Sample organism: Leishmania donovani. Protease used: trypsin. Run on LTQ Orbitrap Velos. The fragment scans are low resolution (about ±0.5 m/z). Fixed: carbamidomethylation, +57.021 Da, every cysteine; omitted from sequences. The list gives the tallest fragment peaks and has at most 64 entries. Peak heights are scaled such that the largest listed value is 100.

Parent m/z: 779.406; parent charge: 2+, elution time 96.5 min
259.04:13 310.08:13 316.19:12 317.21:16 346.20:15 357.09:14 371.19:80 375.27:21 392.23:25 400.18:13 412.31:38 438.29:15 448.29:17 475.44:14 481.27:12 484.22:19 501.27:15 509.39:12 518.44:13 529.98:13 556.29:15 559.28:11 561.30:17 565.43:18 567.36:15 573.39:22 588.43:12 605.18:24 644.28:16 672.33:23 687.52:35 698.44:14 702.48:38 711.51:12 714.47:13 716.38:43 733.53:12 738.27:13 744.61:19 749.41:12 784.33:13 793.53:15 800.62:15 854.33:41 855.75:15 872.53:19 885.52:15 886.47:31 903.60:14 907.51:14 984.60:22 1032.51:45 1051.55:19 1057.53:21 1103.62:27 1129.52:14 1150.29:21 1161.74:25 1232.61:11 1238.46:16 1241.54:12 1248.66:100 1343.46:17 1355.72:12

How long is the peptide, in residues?
14 residues long.

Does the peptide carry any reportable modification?
Modifications to report: none.

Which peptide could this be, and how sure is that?
  VPISEEQAQQMVAK (secure, 99%)

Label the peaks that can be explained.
{"b3": 310.08, "y3": 317.21, "y4": 448.29, "y5-NH3": 559.28, "b8": 854.33, "y8-NH3": 886.47, "y8": 903.60, "y9": 1032.51, "y10": 1161.74, "b11": 1241.54, "y11": 1248.66}

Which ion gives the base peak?
Identity of m/z 1248.66: y11 - the last 11 residues (SEEQAQQMVAK), charge 1+.

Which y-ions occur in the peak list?
y3, y4, y8, y9, y10 and y11.